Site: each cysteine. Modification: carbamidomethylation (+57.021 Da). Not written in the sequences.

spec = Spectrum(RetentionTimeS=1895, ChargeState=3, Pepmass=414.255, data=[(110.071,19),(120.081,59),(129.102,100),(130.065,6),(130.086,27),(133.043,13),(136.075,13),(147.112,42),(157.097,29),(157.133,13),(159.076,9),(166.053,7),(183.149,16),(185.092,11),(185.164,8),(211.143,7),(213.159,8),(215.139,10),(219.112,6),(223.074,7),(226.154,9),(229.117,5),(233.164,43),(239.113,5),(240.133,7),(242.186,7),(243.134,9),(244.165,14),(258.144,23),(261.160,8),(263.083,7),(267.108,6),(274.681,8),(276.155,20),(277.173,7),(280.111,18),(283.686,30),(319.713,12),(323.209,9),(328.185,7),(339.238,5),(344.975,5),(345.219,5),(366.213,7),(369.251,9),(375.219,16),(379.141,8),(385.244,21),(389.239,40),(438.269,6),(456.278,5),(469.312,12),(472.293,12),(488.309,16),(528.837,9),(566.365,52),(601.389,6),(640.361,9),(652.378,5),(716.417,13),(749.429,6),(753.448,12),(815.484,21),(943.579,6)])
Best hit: SPLKVDLVLEK, probability 0.99
Modified residues: none
Explained intensity: 45%
Source protein: Ganglioside GM2 activator (GM2A, P17900)
Taxon: Homo sapiens
Residues whose order the peaks leave open: none
Fragment assignments:
y(1)-H2O+ 129.102
y(1)-NH3+ 130.086
y(1)+ 147.112
a(2)+ 157.097
b(2)+ 185.092
y(2)-H2O+ 258.144
y(2)+ 276.155
internal-VDL 328.185
internal-PLK 339.238
y(10)+++ 385.244
y(3)+ 389.239
internal-LKVD 456.278
y(8)++ 472.293
y(4)+ 488.309
y(9)++ 528.837
y(5)+ 601.389
b(6)+ 640.361
y(6)+ 716.417
b(7)+ 753.448
y(7)+ 815.484
y(8)+ 943.579

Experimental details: The sample originates from Homo sapiens. Conditions of this sample: material: urine; clinical group: healthy; extract: protein fraction (ultrafiltration retentate, digested); fraction: fraction 6; method: LC-MS/MS, Q Exactive. For these spectra the fragmentation method was HCD.